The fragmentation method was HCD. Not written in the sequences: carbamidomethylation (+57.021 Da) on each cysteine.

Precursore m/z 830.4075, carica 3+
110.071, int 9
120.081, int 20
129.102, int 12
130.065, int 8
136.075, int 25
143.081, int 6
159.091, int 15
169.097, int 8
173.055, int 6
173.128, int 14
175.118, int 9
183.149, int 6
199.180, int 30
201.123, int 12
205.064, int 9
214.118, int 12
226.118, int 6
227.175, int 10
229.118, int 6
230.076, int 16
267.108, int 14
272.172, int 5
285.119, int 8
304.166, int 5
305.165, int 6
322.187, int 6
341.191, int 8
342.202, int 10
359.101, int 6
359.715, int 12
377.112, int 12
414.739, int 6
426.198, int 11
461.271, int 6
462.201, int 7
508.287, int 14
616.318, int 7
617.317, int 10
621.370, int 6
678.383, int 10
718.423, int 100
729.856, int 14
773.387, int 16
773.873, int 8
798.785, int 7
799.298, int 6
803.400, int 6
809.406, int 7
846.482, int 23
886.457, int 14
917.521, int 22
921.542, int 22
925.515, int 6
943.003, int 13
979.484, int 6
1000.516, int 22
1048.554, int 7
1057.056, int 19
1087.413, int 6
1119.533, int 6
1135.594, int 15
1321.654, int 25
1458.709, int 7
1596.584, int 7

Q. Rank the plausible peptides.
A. {"GDGM(ox)LDLILSHGESMAQPLSVFR": "confident, 99%"}

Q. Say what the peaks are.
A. y1 (175.118); y2 (322.187); y4 (508.287); y5 (621.370); y6 (718.423); y6^2 (359.715); y7 (846.482); y8 (917.521); y9 (1048.554); y10 (1135.594); y12 (1321.654); y13 (1458.709); y13^2 (729.856); y16^2 (886.457); y17^2 (943.003); y18^2 (1000.516); y19^2 (1057.056); b2 (173.055); b3 (230.076); b4 (377.112); y7-H2O^2 (414.739); b4-H2O (359.101); b5-CH4SO (426.198); internal LS-CO (173.128); internal LI-CO (199.180); internal LS (201.123); internal GM(ox) (205.064); internal QP (226.118); internal LI (227.175); internal LD (229.118); internal LDL (342.202); imm. H (110.071); imm. F (120.081)